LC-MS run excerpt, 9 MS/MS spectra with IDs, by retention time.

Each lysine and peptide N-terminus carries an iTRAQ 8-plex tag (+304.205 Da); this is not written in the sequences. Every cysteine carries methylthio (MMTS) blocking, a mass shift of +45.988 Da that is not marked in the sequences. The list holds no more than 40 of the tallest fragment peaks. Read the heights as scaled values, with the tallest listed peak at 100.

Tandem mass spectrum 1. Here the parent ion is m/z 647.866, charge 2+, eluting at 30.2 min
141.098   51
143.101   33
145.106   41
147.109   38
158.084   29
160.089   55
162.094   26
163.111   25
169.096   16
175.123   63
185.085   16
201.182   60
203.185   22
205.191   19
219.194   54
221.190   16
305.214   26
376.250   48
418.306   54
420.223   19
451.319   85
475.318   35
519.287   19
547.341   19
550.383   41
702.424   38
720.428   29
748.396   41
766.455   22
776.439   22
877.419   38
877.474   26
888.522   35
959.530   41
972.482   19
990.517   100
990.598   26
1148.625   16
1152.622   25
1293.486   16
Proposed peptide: LETQVSASR
Match confidence: 0.90
Alternative assignments: none in contention
Formula: C47[13C]7H95N16[15N]O19 | Calculated mass: 1293.7195 Da | Share of listed intensity explained: 10% | Protein match: Laminin subunit beta-3 (LAMB3, Q13751)
Peak annotations:
141.098   51 [?]
143.101   33 [?]
145.106   41 [?]
147.109   38 [?]
158.084   29 [?]
160.089   55 [?]
162.094   26 [?]
163.111   25 [?]
169.096   16 [?]
175.123   63 [?]
185.085   16 [?]
201.182   60 [?]
203.185   22 [?]
205.191   19 [?]
219.194   54 [?]
221.190   16 [?]
305.214   26 [whole tag]
376.250   48 [?]
418.306   54 [?]
420.223   19 [y4]
451.319   85 [?]
475.318   35 [?]
519.287   19 [y5]
547.341   19 [b2]
550.383   41 [?]
702.424   38 [?]
720.428   29 [?]
748.396   41 [y7]
766.455   22 [?]
776.439   22 [b4]
877.419   38 [?]
877.474   26 [?]
888.522   35 [?]
959.530   41 [?]
972.482   19 [?]
990.517   100 [?]
990.598   26 [?]
1148.625   16 [?]
1152.622   25 [?]
1293.486   16 [?]

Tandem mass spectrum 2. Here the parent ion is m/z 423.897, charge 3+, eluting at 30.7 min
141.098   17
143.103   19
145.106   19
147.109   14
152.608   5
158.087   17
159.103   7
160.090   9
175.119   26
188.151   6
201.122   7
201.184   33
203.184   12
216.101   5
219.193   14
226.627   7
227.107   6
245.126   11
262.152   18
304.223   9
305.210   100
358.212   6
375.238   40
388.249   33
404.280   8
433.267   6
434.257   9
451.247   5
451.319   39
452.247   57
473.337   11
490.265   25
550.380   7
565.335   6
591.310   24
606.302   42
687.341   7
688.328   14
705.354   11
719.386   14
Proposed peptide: M(ox)INTDLSR
Match confidence: 0.99
Alternative assignments: none in contention
Formula: C45[13C]7H92N15[15N]O18S | Calculated mass: 1268.6701 Da | Share of listed intensity explained: 34% | Protein match: Large ribosomal subunit protein uL4 (RPL4, P36578)
Peak annotations:
141.098   17 [?]
143.103   19 [?]
145.106   19 [?]
147.109   14 [?]
152.608   5 [?]
158.087   17 [?]
159.103   7 [?]
160.090   9 [?]
175.119   26 [y1]
188.151   6 [?]
201.122   7 [?]
201.184   33 [?]
203.184   12 [?]
216.101   5 [?]
219.193   14 [?]
226.627   7 [?]
227.107   6 [?]
245.126   11 [y2-NH3]
262.152   18 [y2]
304.223   9 [?]
305.210   100 [?]
358.212   6 [y3-NH3]
375.238   40 [y3]
388.249   33 [?]
404.280   8 [?]
433.267   6 [?]
434.257   9 [?]
451.247   5 [?]
451.319   39 [?]
452.247   57 [b1]
473.337   11 [?]
490.265   25 [y4]
550.380   7 [?]
565.335   6 [b2]
591.310   24 [y5]
606.302   42 [?]
687.341   7 [y6-H2O]
688.328   14 [y6-NH3]
705.354   11 [y6]
719.386   14 [?]

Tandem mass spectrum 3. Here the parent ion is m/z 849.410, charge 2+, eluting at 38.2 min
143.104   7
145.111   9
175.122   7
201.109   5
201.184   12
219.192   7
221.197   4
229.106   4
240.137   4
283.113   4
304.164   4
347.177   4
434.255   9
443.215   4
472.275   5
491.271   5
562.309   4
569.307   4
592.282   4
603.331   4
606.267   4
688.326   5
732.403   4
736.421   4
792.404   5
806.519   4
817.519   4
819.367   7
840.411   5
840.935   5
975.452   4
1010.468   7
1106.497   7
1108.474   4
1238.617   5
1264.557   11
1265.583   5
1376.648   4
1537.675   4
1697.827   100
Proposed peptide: EGTGTEMPMIGDR
Match confidence: 0.90
Alternative assignments: none in contention
Formula: C62[13C]7H116N19[15N]O25S2 | Calculated mass: 1696.8067 Da | Share of listed intensity explained: 17% | Protein match: Peptidyl-prolyl cis-trans isomerase FKBP4 (FKBP4, Q02790)
Peak annotations:
143.104   7 [?]
145.111   9 [?]
175.122   7 [y1]
201.109   5 [?]
201.184   12 [?]
219.192   7 [?]
221.197   4 [?]
229.106   4 [?]
240.137   4 [?]
283.113   4 [?]
304.164   4 [?]
347.177   4 [?]
434.255   9 [b1]
443.215   4 [?]
472.275   5 [?]
491.271   5 [b2]
562.309   4 [?]
569.307   4 [?]
592.282   4 [?]
603.331   4 [?]
606.267   4 [?]
688.326   5 [?]
732.403   4 [?]
736.421   4 [?]
792.404   5 [?]
806.519   4 [?]
817.519   4 [?]
819.367   7 [?]
840.411   5 [precursor-H2O^2+]
840.935   5 [?]
975.452   4 [?]
1010.468   7 [b7]
1106.497   7 [y10]
1108.474   4 [?]
1238.617   5 [?]
1264.557   11 [y12]
1265.583   5 [?]
1376.648   4 [?]
1537.675   4 [?]
1697.827   100 [?]

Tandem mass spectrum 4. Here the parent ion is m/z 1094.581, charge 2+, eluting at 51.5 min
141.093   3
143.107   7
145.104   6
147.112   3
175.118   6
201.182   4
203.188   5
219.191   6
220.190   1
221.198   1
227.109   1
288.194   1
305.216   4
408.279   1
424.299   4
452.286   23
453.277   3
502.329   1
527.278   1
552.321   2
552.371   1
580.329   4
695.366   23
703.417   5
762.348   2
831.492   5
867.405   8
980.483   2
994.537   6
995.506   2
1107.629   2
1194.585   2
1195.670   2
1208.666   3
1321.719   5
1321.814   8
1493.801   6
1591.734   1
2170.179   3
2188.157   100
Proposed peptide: FQDGDLTLYQSNTILR
Match confidence: 0.99
Alternative assignments: none in contention
Formula: C90[13C]7H154N25[15N]O31 | Calculated mass: 2187.1479 Da | Share of listed intensity explained: 69% | Protein match: Glutathione S-transferase P (GSTP1, P09211)
Peak annotations:
141.093   3 [?]
143.107   7 [?]
145.104   6 [?]
147.112   3 [?]
175.118   6 [y1]
201.182   4 [?]
203.188   5 [?]
219.191   6 [?]
220.190   1 [?]
221.198   1 [?]
227.109   1 [?]
288.194   1 [?]
305.216   4 [?]
408.279   1 [?]
424.299   4 [?]
452.286   23 [b1]
453.277   3 [?]
502.329   1 [y4]
527.278   1 [?]
552.321   2 [?]
552.371   1 [?]
580.329   4 [b2]
695.366   23 [b3]
703.417   5 [y6]
762.348   2 [?]
831.492   5 [?]
867.405   8 [b5]
980.483   2 [b6]
994.537   6 [y8]
995.506   2 [?]
1107.629   2 [y9]
1194.585   2 [?]
1195.670   2 [?]
1208.666   3 [y10]
1321.719   5 [?]
1321.814   8 [?]
1493.801   6 [y13]
1591.734   1 [?]
2170.179   3 [?]
2188.157   100 [precursor]

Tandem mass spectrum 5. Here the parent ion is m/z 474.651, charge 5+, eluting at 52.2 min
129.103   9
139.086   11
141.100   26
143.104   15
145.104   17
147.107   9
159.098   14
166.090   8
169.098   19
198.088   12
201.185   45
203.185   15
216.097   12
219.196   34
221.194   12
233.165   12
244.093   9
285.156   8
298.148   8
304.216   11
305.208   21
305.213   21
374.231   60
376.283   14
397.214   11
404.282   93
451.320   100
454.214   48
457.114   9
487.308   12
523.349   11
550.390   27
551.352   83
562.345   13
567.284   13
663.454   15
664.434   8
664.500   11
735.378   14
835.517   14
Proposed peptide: CIPALDSLTPANEDQK
Match confidence: 0.90
Alternative assignments: none in contention
Formula: C87[13C]14H169N25[15N]2O33S2 | Calculated mass: 2368.2228 Da | Share of listed intensity explained: 23% | Protein match: 60 kDa heat shock protein, mitochondrial (HSPD1, P10809)
Peak annotations:
129.103   9 [?]
139.086   11 [?]
141.100   26 [?]
143.104   15 [?]
145.104   17 [?]
147.107   9 [?]
159.098   14 [?]
166.090   8 [?]
169.098   19 [?]
198.088   12 [?]
201.185   45 [?]
203.185   15 [?]
216.097   12 [?]
219.196   34 [?]
221.194   12 [?]
233.165   12 [?]
244.093   9 [?]
285.156   8 [?]
298.148   8 [?]
304.216   11 [?]
305.208   21 [?]
305.213   21 [whole tag]
374.231   60 [?]
376.283   14 [?]
397.214   11 [?]
404.282   93 [?]
451.320   100 [y1]
454.214   48 [b1]
457.114   9 [?]
487.308   12 [?]
523.349   11 [?]
550.390   27 [?]
551.352   83 [?]
562.345   13 [y2-NH3]
567.284   13 [b2]
663.454   15 [?]
664.434   8 [?]
664.500   11 [?]
735.378   14 [b4]
835.517   14 [?]

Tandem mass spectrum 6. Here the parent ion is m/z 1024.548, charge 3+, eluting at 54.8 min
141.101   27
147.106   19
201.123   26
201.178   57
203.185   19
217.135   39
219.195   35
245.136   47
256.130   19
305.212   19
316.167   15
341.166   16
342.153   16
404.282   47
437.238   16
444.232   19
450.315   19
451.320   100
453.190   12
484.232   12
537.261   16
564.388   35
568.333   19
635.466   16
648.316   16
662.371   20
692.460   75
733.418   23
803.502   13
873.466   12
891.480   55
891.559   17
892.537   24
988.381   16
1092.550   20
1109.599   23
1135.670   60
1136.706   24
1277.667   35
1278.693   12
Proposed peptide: VSNGAGTMSVSLVADENPFAQGALK
Match confidence: 0.90
Alternative assignments: none in contention
Formula: C119[13C]14H219N35[15N]2O43S | Calculated mass: 3070.6219 Da | Share of listed intensity explained: 50% | Protein match: Gelsolin (GSN, P06396)
Peak annotations:
141.101   27 [?]
147.106   19 [?]
201.123   26 [int. SL]
201.178   57 [?]
203.185   19 [?]
217.135   39 [?]
219.195   35 [?]
245.136   47 [?]
256.130   19 [?]
305.212   19 [whole tag]
316.167   15 [int. PFA]
341.166   16 [?]
342.153   16 [?]
404.282   47 [b1]
437.238   16 [?]
444.232   19 [?]
450.315   19 [?]
451.320   100 [y1]
453.190   12 [?]
484.232   12 [?]
537.261   16 [?]
564.388   35 [?]
568.333   19 [y8^2+]
635.466   16 [?]
648.316   16 [?]
662.371   20 [b4]
692.460   75 [y4]
733.418   23 [b5]
803.502   13 [y5-NH3]
873.466   12 [b7-H2O]
891.480   55 [b7]
891.559   17 [y6]
892.537   24 [?]
988.381   16 [?]
1092.550   20 [b9-NH3]
1109.599   23 [?]
1135.670   60 [y8]
1136.706   24 [?]
1277.667   35 [b11-H2O]
1278.693   12 [?]

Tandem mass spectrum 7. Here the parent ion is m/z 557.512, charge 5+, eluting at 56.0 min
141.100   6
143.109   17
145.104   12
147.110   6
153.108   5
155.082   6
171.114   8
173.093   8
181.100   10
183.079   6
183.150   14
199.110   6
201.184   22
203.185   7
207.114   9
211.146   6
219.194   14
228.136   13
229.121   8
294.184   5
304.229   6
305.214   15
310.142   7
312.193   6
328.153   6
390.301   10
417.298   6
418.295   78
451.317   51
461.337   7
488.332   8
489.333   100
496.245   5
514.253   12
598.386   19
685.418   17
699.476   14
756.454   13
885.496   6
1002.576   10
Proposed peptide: LAPITSDPTEATAVGAVEASFK
Match confidence: 0.90
Alternative assignments: none in contention
Formula: C110[13C]14H203N29[15N]2O40 | Calculated mass: 2782.5214 Da | Share of listed intensity explained: 71% | Protein match: Pyruvate kinase PKM (PKM, P14618)
Peak annotations:
141.100   6 [?]
143.109   17 [?]
145.104   12 [?]
147.110   6 [?]
153.108   5 [?]
155.082   6 [int. AT-H2O]
171.114   8 [int. AV]
173.093   8 [int. AT]
181.100   10 [?]
183.079   6 [?]
183.150   14 [int. PI-CO]
199.110   6 [?]
201.184   22 [?]
203.185   7 [?]
207.114   9 [?]
211.146   6 [int. PI]
219.194   14 [?]
228.136   13 [int. AVG]
229.121   8 [?]
294.184   5 [?]
304.229   6 [?]
305.214   15 [whole tag]
310.142   7 [?]
312.193   6 [int. PIT]
328.153   6 [?]
390.301   10 [a1]
417.298   6 [?]
418.295   78 [b1]
451.317   51 [y1]
461.337   7 [a2]
488.332   8 [?]
489.333   100 [b2]
496.245   5 [?]
514.253   12 [int. PITSD]
598.386   19 [y2]
685.418   17 [y3]
699.476   14 [b4]
756.454   13 [y4]
885.496   6 [y5]
1002.576   10 [b7]

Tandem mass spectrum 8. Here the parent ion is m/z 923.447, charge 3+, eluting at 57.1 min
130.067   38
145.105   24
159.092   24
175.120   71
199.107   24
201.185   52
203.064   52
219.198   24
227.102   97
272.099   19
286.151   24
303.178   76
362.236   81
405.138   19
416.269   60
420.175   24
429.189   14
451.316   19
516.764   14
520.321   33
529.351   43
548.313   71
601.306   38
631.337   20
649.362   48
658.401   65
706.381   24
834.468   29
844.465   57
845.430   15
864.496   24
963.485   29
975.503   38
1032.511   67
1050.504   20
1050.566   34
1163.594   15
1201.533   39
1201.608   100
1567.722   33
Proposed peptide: GWTGQESLSDSDPEMWELLQR
Match confidence: 0.99
Alternative assignments: none in contention
Formula: C113[13C]7H182N31[15N]O41S | Calculated mass: 2767.3066 Da | Share of listed intensity explained: 71% | Protein match: Serine hydroxymethyltransferase, mitochondrial (SHMT2, P34897)
Peak annotations:
130.067   38 [?]
145.105   24 [?]
159.092   24 [imm(W)]
175.120   71 [y1]
199.107   24 [int. PE-CO]
201.185   52 [?]
203.064   52 [?]
219.198   24 [?]
227.102   97 [int. PE]
272.099   19 [?]
286.151   24 [y2-NH3]
303.178   76 [y2]
362.236   81 [b1]
405.138   19 [?]
416.269   60 [y3]
420.175   24 [?]
429.189   14 [?]
451.316   19 [?]
516.764   14 [?]
520.321   33 [a2]
529.351   43 [y4]
548.313   71 [b2]
601.306   38 [y9^2+]
631.337   20 [?]
649.362   48 [b3]
658.401   65 [y5]
706.381   24 [b4]
834.468   29 [?]
844.465   57 [y6]
845.430   15 [?]
864.496   24 [?]
963.485   29 [b6]
975.503   38 [y7]
1032.511   67 [b7-H2O]
1050.504   20 [b7]
1050.566   34 [?]
1163.594   15 [b8]
1201.533   39 [?]
1201.608   100 [y9]
1567.722   33 [b12]

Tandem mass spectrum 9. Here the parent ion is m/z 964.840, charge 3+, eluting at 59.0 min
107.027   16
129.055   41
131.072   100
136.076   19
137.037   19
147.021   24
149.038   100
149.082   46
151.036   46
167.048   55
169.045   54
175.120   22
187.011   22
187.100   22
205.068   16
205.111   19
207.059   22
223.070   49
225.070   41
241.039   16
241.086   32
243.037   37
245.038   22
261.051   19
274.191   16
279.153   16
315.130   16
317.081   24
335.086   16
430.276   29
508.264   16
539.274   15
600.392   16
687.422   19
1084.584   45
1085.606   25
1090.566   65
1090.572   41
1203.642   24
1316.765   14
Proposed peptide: QEVEATAGLLYVDDPNWSGIGVVR
Match confidence: 0.90
Alternative assignments: none in contention
Formula: C122[13C]7H202N33[15N]O41 | Calculated mass: 2891.4972 Da | Share of listed intensity explained: 20% | Protein match: Pyridoxal-dependent decarboxylase domain-containing protein 1 (PDXDC1, Q6P996)
Peak annotations:
107.027   16 [?]
129.055   41 [?]
131.072   100 [?]
136.076   19 [imm(Y)]
137.037   19 [?]
147.021   24 [?]
149.038   100 [?]
149.082   46 [?]
151.036   46 [?]
167.048   55 [?]
169.045   54 [?]
175.120   22 [y1]
187.011   22 [?]
187.100   22 [?]
205.068   16 [?]
205.111   19 [?]
207.059   22 [?]
223.070   49 [?]
225.070   41 [?]
241.039   16 [?]
241.086   32 [?]
243.037   37 [?]
245.038   22 [?]
261.051   19 [?]
274.191   16 [y2]
279.153   16 [?]
315.130   16 [?]
317.081   24 [?]
335.086   16 [?]
430.276   29 [y4]
508.264   16 [?]
539.274   15 [?]
600.392   16 [y6]
687.422   19 [y7]
1084.584   45 [y10]
1085.606   25 [?]
1090.566   65 [b8]
1090.572   41 [?]
1203.642   24 [b9]
1316.765   14 [?]

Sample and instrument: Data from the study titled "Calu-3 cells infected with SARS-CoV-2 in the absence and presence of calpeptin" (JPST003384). Organism(s): Homo sapiens. The study examines how the proteome of the human lung adenocarcinoma cell line Calu-3 changes on SARS-CoV-2 infection. Infection was done with and without calpeptin, a cysteine protease inhibitor that acts on the viral protease Mpro and on host cathepsin L and calpain. Each sample was fractionated, apparently by cation exchange, and the fractions were analysed by LC-MS/MS. Cell lysate proteins digested and fractionated (apparently cation exchange, CEX fractions); 85 min LC gradient on a TripleTOF 5600. Proteins were digested with trypsin. The mass spectrometer was TripleTOF 5600.